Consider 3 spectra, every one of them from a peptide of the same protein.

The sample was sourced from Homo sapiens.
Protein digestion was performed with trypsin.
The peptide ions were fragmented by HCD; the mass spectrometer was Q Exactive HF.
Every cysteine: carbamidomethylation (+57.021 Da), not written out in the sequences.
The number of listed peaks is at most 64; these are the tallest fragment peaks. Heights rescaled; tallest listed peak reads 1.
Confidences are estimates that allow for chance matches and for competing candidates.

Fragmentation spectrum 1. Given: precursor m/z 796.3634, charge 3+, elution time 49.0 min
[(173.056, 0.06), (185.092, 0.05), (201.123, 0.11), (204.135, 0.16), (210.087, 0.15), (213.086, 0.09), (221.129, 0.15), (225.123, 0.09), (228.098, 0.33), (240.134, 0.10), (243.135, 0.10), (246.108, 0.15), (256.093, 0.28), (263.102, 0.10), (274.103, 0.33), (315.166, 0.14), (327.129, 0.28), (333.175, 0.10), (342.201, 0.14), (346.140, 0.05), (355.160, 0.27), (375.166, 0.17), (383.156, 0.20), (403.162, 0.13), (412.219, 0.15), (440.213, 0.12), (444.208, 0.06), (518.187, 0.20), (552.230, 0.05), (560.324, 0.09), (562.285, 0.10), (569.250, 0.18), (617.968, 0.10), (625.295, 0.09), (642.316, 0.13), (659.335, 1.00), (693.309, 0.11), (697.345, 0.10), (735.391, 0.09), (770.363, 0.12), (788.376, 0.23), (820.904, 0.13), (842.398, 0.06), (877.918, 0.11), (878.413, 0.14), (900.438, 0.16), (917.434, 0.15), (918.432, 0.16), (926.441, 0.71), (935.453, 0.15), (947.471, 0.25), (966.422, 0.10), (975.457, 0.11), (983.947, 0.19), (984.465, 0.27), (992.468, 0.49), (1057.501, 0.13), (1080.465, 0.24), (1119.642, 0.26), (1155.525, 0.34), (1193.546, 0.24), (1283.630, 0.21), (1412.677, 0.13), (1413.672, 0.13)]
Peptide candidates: {"DGTFDPDNLEKYGFEPTQEGK": "secure"}
Peak labels: y2+ = 204.14; y3+ = 333.18; y5+ = 562.29; y6+ = 659.34; y7+ = 788.38; y8+ = 935.45; y9+ = 992.47; y10+ = 1155.53; y11+ = 1283.63; y11++ = 642.32; y12+ = 1412.68; y15++ = 877.92; y16++ = 926.44; y17++ = 983.95; y18++ = 1057.50; b2+ = 173.06; b3+ = 274.10; y3-H2O+ = 315.17; y4-NH3+ = 444.21; y7-H2O+ = 770.36; y8-H2O+ = 917.43; y8-NH3+ = 918.43; y9-NH3+ = 975.46; b3-H2O+ = 256.09; b4-H2O+ = 403.16; b5-H2O+ = 518.19; a3+ = 246.11; internal DP-CO = 185.09; internal DP = 213.09; internal LE-H2O = 225.12; internal LE = 243.14; internal FD = 263.10; internal PDN = 327.13; internal PDNL = 440.21; y15++ isotope = 878.41; y12+ isotope = 1413.67

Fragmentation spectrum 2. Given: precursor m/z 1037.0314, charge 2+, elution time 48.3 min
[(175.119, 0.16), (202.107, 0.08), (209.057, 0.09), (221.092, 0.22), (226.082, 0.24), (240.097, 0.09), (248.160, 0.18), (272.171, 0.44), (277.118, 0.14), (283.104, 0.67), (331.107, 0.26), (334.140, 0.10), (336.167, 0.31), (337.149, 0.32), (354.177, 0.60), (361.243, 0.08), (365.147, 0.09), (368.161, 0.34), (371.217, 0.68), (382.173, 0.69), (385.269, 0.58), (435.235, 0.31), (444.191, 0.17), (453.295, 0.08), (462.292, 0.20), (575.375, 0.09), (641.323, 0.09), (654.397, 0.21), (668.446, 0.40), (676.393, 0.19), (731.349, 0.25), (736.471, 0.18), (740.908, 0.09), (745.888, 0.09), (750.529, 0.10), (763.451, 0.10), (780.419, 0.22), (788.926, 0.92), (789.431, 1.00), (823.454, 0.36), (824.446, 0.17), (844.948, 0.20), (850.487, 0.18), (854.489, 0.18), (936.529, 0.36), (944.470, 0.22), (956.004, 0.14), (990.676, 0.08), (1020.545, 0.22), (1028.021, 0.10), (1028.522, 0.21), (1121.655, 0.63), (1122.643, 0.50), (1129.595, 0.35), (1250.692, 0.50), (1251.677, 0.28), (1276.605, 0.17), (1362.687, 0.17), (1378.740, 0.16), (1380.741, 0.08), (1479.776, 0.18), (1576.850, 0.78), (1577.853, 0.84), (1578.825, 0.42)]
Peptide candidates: {"YGFEPTQEGKLFQLYPR": "secure"}
Peak labels: y1+ = 175.12; y2+ = 272.17; y3+ = 435.24; y6+ = 823.45; y7+ = 936.53; y9+ = 1121.66; y10+ = 1250.69; y11+ = 1378.74; y12+ = 1479.78; y13+ = 1576.85; y13++ = 788.93; b2+ = 221.09; b3+ = 368.16; y13-NH3++ = 780.42; y14-NH3++ = 844.95; precursor-H2O++ = 1028.02; precursor-NH3++ = 1028.52; internal GFE = 334.14; internal PTQEGK = 641.32; y13++ isotope = 789.43; y13+ isotope = 1577.85

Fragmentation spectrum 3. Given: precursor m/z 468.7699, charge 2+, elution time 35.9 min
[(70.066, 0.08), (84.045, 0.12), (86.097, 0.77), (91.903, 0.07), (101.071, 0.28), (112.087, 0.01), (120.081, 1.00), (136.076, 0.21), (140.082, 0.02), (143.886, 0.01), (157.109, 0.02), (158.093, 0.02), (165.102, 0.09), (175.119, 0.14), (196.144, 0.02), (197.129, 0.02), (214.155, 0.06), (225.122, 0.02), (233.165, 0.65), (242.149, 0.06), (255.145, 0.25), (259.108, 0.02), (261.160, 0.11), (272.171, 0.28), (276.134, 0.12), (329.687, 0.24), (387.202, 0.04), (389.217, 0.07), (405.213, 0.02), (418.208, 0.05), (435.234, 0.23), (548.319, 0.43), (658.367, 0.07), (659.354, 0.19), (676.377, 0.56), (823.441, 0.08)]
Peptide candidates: {"LFQLYPR": "secure"}
Peak labels: y1+ = 175.12; y2+ = 272.17; y3+ = 435.23; y4+ = 548.32; y5+ = 676.38; y6+ = 823.44; b2+ = 261.16; b3+ = 389.22; y1-H2O+ = 157.11; y1-NH3+ = 158.09; y2-NH3+ = 255.15; y3-NH3+ = 418.21; y5-NH3+ = 659.35; a2+ = 233.17; internal QL-CO = 214.16; internal QL = 242.15; internal FQ = 276.13; internal QLY = 405.21; immonium P = 70.07; immonium Q-NH3 = 84.05; immonium L/I = 86.10; immonium Q = 101.07; immonium R-NH3 = 112.09; immonium F = 120.08; immonium Y = 136.08

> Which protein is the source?
Large ribosomal subunit protein mL41 (MRPL41, Q8IXM3).

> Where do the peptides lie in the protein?
DGTFDPDNLEKYGFEPTQEGK (106-126), YGFEPTQEGKLFQLYPR (117-133), LFQLYPR (127-133).

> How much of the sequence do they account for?
They cover 20% of the protein, 28 of its 137 residues.